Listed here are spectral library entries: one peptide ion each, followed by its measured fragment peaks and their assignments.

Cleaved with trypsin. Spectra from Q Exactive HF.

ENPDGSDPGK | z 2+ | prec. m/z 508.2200
129.102 = 39 = y(1)-H2O,
130.087 = 14 = y(1)-NH3,
136.062 = 8,
144.241 = 6,
147.113 = 20 = y(1),
165.772 = 7,
181.061 = 12,
185.093 = 7 = internal PD-CO,
199.071 = 12,
204.134 = 24 = y(2),
209.056 = 14,
213.087 = 15 = internal PD,
226.082 = 18 = b(2)-H2O,
244.092 = 8 = b(2),
246.183 = 8,
255.135 = 10,
283.178 = 10 = y(3)-H2O,
301.186 = 100 = y(3),
324.116 = 6 = b(3)-NH3,
425.241 = 17,
454.157 = 9,
472.167 = 26 = internal PDGSD,
560.275 = 10 = y(6),
675.298 = 9 = y(7),
772.351 = 12 = y(8)
Match confidence: 99%

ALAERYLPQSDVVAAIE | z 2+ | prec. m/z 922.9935
120.081 = 18,
129.102 = 9,
136.076 = 14 = imm Y,
148.061 = 9 = y(1),
157.133 = 21 = a(2),
171.112 = 8 = internal VA,
185.128 = 16 = b(2),
197.128 = 8,
216.042 = 20,
226.118 = 24 = internal PQ,
261.145 = 15 = y(2),
302.799 = 15,
313.150 = 9 = internal PQS,
323.092 = 7,
336.060 = 7,
410.166 = 15,
428.177 = 64 = internal PQSD,
444.208 = 8,
499.250 = 15,
527.247 = 8 = internal PQSDV,
574.824 = 9,
622.215 = 7,
622.817 = 7 = b(11)(2+),
626.311 = 9 = internal PQSDVV,
697.350 = 10,
704.359 = 9 = b(6),
789.463 = 12 = a(7),
817.456 = 100 = b(7),
1011.503 = 10 = y(10)-NH3,
1042.563 = 14 = b(9),
1244.622 = 31 = b(11),
1278.181 = 7,
1343.687 = 15 = b(12),
1414.767 = 12,
1556.802 = 8,
1584.845 = 7 = b(15)
Match confidence: 99%

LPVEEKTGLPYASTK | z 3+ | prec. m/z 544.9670
120.081 = 22,
129.102 = 100 = y(1)-H2O,
130.087 = 14 = y(1)-NH3,
136.076 = 69 = imm Y,
141.102 = 10,
143.118 = 28,
147.113 = 22 = y(1),
156.077 = 15,
159.076 = 11,
169.134 = 62,
173.129 = 29,
175.120 = 23,
183.150 = 15 = a(2),
197.129 = 20,
201.124 = 20,
211.144 = 15 = b(2),
216.830 = 13,
225.097 = 10,
226.119 = 12,
229.118 = 20,
233.130 = 32,
240.134 = 24,
248.161 = 9 = y(2),
258.144 = 9,
261.123 = 18,
326.171 = 15 = internal PVE,
332.161 = 17 = internal PYA,
333.678 = 14 = y(6)(2+),
335.192 = 16 = y(3),
406.231 = 22 = y(4),
419.190 = 8 = internal PYAS,
455.216 = 9 = internal PVEE,
569.292 = 21 = y(5),
630.340 = 16,
648.331 = 10 = y(6)-H2O,
666.348 = 67 = y(6),
712.395 = 8,
787.443 = 9,
836.449 = 11 = y(8),
937.499 = 12 = y(9)
Match confidence: 99%